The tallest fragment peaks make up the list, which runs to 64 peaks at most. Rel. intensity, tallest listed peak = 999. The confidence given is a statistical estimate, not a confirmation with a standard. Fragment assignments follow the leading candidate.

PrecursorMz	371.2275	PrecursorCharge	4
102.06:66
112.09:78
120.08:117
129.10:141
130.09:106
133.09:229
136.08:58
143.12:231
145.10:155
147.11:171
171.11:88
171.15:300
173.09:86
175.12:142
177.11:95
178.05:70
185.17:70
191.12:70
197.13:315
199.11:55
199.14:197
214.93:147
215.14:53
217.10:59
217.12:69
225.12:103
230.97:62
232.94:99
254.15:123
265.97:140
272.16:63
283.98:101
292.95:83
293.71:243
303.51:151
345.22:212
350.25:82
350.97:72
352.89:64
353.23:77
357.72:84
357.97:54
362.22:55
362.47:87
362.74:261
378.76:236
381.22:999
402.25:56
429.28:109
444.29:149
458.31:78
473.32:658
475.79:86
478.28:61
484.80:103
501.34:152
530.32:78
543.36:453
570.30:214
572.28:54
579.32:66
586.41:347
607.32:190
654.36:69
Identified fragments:
a1	102.06
immonium R-NH3	112.09
y1-H2O	129.10
y1-NH3	130.09
y1	147.11
b3-H2O^2	191.12
a2	215.14
b2-H2O	225.12
internal TGL-H2O	254.15
internal TGL	272.16
y5^2	293.71
y6^2	350.25
y7^2	378.76
b3-H2O	381.22
y8^2	429.28
y4	473.32
b4-H2O	478.28
y9-H2O^2	484.80
y5	586.41
b5-H2O	607.32
Candidate sequences:
1. ELRPETGLLGIRK - 99%
Theoretical neutral mass: 1480.8726 Da | Intensity explained: 42% | Bond coverage: 6 of 12 | Order taken from the database: E1-E5, G10-R12

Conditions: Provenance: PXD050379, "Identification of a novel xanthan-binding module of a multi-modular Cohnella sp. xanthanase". Species sampled: Cohnella sp. Sample conditions: strain: 56 VKM B-36720; genome: JAZDQE000000000; material: culture supernatant (secretome); extract: in-gel tryptic digest. Proteolytic enzyme: trypsin. Which instrument and fragmentation? Q Exactive HF and HCD.